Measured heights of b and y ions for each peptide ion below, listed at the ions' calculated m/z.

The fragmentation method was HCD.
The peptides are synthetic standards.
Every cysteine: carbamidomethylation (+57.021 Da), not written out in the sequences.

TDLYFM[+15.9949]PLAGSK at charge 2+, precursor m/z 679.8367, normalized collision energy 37
147.113 60 y1
217.082 739 b2
234.145 70 y2
291.166 200 y3
330.166 300 b3
362.203 350 y4
433.726 10 y8++
475.287 70 y5
493.229 20 b4
572.340 999 y6
719.376 150 y7
866.444 180 y8
1029.507 80 y9
1142.591 20 y10

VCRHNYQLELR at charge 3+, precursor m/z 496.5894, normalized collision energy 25
175.119 258 y1
277.137 172 b4++
288.203 672 y2
334.158 792 b5++
411.229 121 y6++
415.690 861 b6++
417.246 344 y3
468.251 86 y7++
479.719 999 b7++
530.330 930 y4
536.261 276 b8++
553.266 362 b4
600.783 672 b9++
614.831 344 y9++
657.325 52 b10++
658.388 844 y5
667.309 138 b5
694.846 964 y10++
821.452 310 y6
830.373 138 b6
935.495 103 y7

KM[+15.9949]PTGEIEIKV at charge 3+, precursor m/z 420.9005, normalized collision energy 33
118.086 103 y1
246.181 999 y2
276.138 241 b2
301.200 121 y5++
330.655 34 b6++
359.265 431 y3
373.190 34 b3
474.238 86 b4
488.308 482 y4
531.260 258 b5
601.392 172 y5
660.302 500 b6
773.386 52 b7

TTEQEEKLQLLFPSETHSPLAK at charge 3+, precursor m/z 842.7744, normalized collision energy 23
147.113 48 y1
203.103 71 b2
218.150 24 y2
428.287 71 y4
460.204 48 b4
515.319 48 y5
533.780 738 y10++
544.267 143 b9++
589.246 48 b5
600.809 309 b10++
607.314 309 y11++
657.351 238 b11++
663.856 48 y12++
718.289 71 b6
720.398 48 y13++
730.885 166 b12++
753.425 48 y7
840.970 48 y15++
882.468 24 y8
905.017 24 y16++
959.468 71 b8
969.500 95 y9
1006.502 48 b17++
1034.060 48 y18++
1050.018 24 b18++
1066.553 999 y10
1087.527 71 b9
1098.089 48 y19++
1162.610 48 y20++
1200.611 143 b10
1213.621 238 y11
1313.695 166 b11
1326.705 24 y12
1460.763 119 b12

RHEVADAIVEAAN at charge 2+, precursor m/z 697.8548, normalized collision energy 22
133.061 80 y1
204.098 120 y2
275.135 90 y3
390.193 20 b7++
404.178 100 y4
446.735 90 b8++
496.270 160 b9++
503.246 70 y5
522.278 20 b4
560.791 689 b10++
593.315 10 b5
596.309 999 b11++
631.828 500 b12++
708.342 30 b6
779.379 40 b7
892.464 140 b8
991.532 120 b9
1120.575 70 b10
1191.612 70 b11
1262.649 20 b12

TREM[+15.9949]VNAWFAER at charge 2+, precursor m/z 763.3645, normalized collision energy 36
175.119 999 y1
258.156 100 b2
304.162 50 y2
375.199 140 y3
387.199 100 b3
409.695 30 b7++
522.267 200 y4
708.346 260 y5
747.345 40 b6
779.383 250 y6
818.383 100 b7
893.426 400 y7
992.495 300 y8
1004.462 100 b8

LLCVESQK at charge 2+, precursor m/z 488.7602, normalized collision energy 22
147.113 20 y1
227.175 340 b2
362.203 50 y3
375.676 230 y6++
387.206 110 b3
432.218 110 y7++
486.274 20 b4
491.246 90 y4
590.314 190 y5
615.317 10 b5
750.345 999 y6
863.429 110 y7

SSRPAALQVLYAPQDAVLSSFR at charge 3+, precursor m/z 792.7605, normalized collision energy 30
175.119 40 y1
331.172 10 b3
342.195 40 b7++
406.225 250 b8++
409.219 50 y3
455.759 470 b9++
496.251 90 y4
512.301 240 b10++
560.293 460 y10++
570.299 70 b6
593.833 100 b11++
595.812 100 y11++
609.336 130 y5
629.351 60 b12++
683.383 60 b7
708.404 80 y6
779.441 140 y7
811.442 280 b8
894.468 160 y8
910.510 340 b9
1022.527 70 y9
1023.595 290 b10
1101.581 20 b21++
1119.579 999 y10
1186.658 110 b11
1190.616 220 y11
1257.695 250 b12
1353.680 190 y12
1466.764 20 y13